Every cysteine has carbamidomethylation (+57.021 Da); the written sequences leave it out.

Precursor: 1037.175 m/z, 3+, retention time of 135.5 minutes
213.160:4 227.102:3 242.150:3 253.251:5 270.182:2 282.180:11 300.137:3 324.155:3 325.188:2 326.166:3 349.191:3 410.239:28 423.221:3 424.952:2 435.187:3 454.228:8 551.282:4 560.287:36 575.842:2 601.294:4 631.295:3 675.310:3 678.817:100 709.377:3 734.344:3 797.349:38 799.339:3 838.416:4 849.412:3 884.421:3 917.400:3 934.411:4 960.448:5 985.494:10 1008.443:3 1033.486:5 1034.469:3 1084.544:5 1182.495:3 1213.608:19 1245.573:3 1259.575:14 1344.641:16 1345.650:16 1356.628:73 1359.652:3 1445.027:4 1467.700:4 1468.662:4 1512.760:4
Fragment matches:
213.16 → b2
227.10 → int(PE)
242.15 → int(LQ)
270.18 → b3
282.18 → int(PAL)
300.14 → int(MPA)
324.16 → int(PPE)
325.19 → int(PNL)
349.19 → y3
410.24 → int(PALQ)
423.22 → int(PPEV)
454.23 → int(PNLE)
551.28 → int(PPEVQ)
560.29 → y5
601.29 → int(PNLEF)
675.31 → y6
678.82 → y12 2+
709.38 → b7
734.34 → y13-NH3 2+
838.42 → b8
917.40 → y8-NH3
934.41 → y8
985.49 → b9
1033.49 → y9
1213.61 → b11
1259.58 → y11
1344.64 → b12
1345.65 → b12 isotope
1356.63 → y12
1512.76 → b14
Suggested sequence: LVGDPNLEFVEMPALQPPEVQMDPNMAK
Posterior probability: 0.99
Next best: n/a
Modified residues: none
Molecular formula: C137H217N33O43S3
Theoretical neutral mass: 3108.4970 Da
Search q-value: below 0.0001
Protein: GTP-binding nuclear protein (NEMVEDRAFT_v1g170199, A7SG05)
Location: 168-195
Species: Nematostella vectensis

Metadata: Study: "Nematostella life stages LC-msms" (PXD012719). Organism(s): Nematostella vectensis. Proteolytic enzyme: trypsin. Tandem mass spectra were obtained on Q Exactive by means of HCD fragmentation.